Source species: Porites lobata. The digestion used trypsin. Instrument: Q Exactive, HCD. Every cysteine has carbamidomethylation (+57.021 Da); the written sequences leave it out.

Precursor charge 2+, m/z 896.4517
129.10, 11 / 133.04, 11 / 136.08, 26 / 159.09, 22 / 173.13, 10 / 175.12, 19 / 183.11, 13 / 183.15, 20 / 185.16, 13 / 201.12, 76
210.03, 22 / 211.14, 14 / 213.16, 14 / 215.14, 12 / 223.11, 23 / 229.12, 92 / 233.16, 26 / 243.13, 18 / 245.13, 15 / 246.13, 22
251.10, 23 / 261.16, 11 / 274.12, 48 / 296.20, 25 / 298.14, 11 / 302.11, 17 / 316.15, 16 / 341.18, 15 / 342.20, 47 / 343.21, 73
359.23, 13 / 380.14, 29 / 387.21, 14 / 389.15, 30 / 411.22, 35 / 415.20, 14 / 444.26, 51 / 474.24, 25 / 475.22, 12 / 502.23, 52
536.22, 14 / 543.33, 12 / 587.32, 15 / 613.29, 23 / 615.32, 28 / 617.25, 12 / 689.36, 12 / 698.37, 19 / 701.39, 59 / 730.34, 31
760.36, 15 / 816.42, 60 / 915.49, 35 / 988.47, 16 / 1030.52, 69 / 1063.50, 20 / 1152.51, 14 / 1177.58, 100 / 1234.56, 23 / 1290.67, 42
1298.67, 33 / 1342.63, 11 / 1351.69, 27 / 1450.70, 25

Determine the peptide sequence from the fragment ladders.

The precursor m/z of 896.4517 at charge 2+ translates to a neutral mass of 1790.889 Da.

Reading the y ions from the C-terminus, with water plus a proton (19.018) as the start:
y1 175.12: +156.10 = R
y3 343.21: +168.09 = a gap that may be A + P (this step gives no order)
y4 444.26: +101.05 = T
y5 543.33: +99.07 = V
y7 701.39: +158.06 = a gap that may be A + S, or G + T (this step gives no order)
y8 816.42: +115.03 = D
y9 915.49: +99.07 = V
y10 1030.52: +115.03 = D
y11 1177.58: +147.06 = F
y12 1290.67: +113.09 = L/I
y13 1450.70: +160.03 = C(+57.02)
Final y -> MH+: 341.20 = a stretch of undetermined residues

From the N-terminus, the b series, with one proton (1.007) as its origin:
b2 229.12: +228.11 = a gap that may be D + L/I, or E + V, or M + P (this step gives no order)
b3 342.20: +113.08 = L/I
b4 502.23: +160.03 = C(+57.02)
b5 615.32: +113.09 = L/I

Putting the steps together: {228.11}LCLFDVD{158.06}VT{168.09}R. This is not a full sequence. L is written for L/I.

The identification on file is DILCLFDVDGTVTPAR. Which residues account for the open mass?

- DI: calculated 228.111, observed 228.11
- GT: calculated 158.069, observed 158.06
- PA: calculated 168.090, observed 168.09
The peptide's calculated mass is 1790.887 Da.

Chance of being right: 0.99
Ion assignments:
immonium C(cam): 133.04
y1: 175.12
a2: 201.12
b2: 229.12
internal LF-CO: 233.16
internal LC-CO: 246.13
internal LF: 261.16
internal LC: 274.12
b3: 342.20
y3: 343.21
internal ILC: 387.21
y4: 444.26
a4: 474.24
b4: 502.23
internal CLFD: 536.22
y5: 543.33
a5: 587.32
b5: 615.32
y7: 701.39
y8: 816.42
y9: 915.49
y10: 1030.52
y11: 1177.58
y12: 1290.67
y13: 1450.70